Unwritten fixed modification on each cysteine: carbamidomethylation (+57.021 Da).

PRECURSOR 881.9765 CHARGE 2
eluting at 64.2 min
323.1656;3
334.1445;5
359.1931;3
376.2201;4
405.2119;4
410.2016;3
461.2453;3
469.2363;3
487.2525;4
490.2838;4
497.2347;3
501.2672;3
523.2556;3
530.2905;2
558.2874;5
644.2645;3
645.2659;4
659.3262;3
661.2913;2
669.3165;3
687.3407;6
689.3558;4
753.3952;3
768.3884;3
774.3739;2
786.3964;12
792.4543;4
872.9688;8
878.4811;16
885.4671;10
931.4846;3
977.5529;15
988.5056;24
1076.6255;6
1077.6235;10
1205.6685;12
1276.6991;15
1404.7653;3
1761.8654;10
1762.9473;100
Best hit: VGTTQAEVVSSTLTEIK
Confidence: confident, 99%
Not ruled out: none
Modifications: none | Calculated monoisotopic mass: 1761.9360 Da | Precursor mass error: +1.4 ppm | Backbone bonds with an ion: 8 of 16 | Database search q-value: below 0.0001 | Protein match: IPT/TIG domain-containing protein (SAMN05444388_102527, A0A1M5JIB8) | Location: 162-178 | Precursor neutral mass: 1761.938 Da | Residues whose order the peaks leave open: V1-T3, S10-L13, T14-K17
Labelled peaks: 1762.9473 -> p, 878.4811 -> y8, 977.5529 -> y9, 1276.6991 -> y12, 1205.6685 -> y11, 786.3964 -> b8, 885.4671 -> b9, 872.9688 -> p-H2O(2+), 687.3407 -> b7, 1076.6255 -> y10, 558.2874 -> b6, 490.2838 -> y4, 487.2525 -> b5, 469.2363 -> b5-H2O, 753.3952 -> y14(2+), 768.3884 -> b8-H2O, 1404.7653 -> y13, 359.1931 -> b4, 669.3165 -> b7-H2O, 530.2905 -> y10-NH3(2+)
Likely interfering peptide: FADVNNIGLEVETNAR/2 at m/z 881.44, with 461.2453 -> y4, 661.2913 -> b6, 689.3558 -> y6, 774.3739 -> b7, 931.4846 -> y8, 988.5056 -> y9

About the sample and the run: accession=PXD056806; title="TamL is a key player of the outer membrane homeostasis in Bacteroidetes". The sample was prepared from Flavobacterium johnsoniae. The sample: medium: CYE medium. The proteins had been digested by trypsin. Instrument for these spectra: timsTOF Pro.